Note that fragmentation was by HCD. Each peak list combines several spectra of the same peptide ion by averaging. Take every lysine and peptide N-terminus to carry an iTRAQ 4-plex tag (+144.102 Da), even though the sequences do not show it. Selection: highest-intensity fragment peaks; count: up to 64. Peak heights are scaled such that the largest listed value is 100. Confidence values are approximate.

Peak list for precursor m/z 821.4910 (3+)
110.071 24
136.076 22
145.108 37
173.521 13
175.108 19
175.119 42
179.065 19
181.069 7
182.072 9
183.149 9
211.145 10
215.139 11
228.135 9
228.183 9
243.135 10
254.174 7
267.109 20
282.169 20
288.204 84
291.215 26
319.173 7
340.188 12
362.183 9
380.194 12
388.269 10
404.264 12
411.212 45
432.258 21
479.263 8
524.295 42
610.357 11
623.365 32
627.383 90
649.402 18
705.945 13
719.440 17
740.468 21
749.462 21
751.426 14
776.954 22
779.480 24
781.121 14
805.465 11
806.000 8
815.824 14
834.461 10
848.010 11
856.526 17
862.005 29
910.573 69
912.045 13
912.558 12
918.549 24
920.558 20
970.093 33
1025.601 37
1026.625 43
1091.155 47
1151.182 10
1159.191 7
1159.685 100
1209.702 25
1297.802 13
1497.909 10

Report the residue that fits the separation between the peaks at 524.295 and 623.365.
A residue mass of 99.068, that of valine (V), matches the observed gap of 99.070.

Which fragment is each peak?
175.12: y1 +R | 288.20: y2 +I | 627.38: y5 +PLE | 740.47: y6 +I | 910.57: y8 +GL | 1025.60: y9 +D | 1297.80: y10 +K | 649.40: y10^2 | 705.95: y11^2 +L | 1497.91: y12 +S | 749.46: y12^2 | 806.00: y13^2 +L | 856.53: y14^2 +T | 920.56: y15^2 +Q | 970.09: y16^2 +V | 1026.63: y17^2 +I | 1091.16: y18^2 +E | 282.17: b1 +H | 411.21: b2 +E | 524.30: b3 +I | 623.37: b4 +V | 751.43: b5 +Q | 719.44: b10^2 | 776.95: b11^2 +D | 805.47: b12^2 +G | 862.01: b13^2 +L | 918.55: b14^2 +I | 610.36: y5-17 | 848.01: y14-17^2 | 912.05: y15-17^2 | 834.46: b6-18 | 254.17: a1 | 815.82: prec-17^3 | 183.15: IP-28 internal | 211.15: IP internal | 215.14: TL internal | 228.14: VQ internal | 243.14: EI internal | 340.19: PLE internal | 110.07: Imm-H | 145.11: intact tag | 912.56: y15-17^2+i

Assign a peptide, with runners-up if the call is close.
HEIVQTLSLKDGLIPLEIR (0.99)

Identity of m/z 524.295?
Ion b3 is the peak at m/z 524.295: the first 3 residues (HEI), charge 1+.

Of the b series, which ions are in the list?
b1, b2, b3, b4, b5, b10, b11, b12, b13 and b14.

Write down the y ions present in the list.
y1, y2, y5, y6, y8, y9, y10, y11, y12, y13, y14, y15, y16, y17 and y18.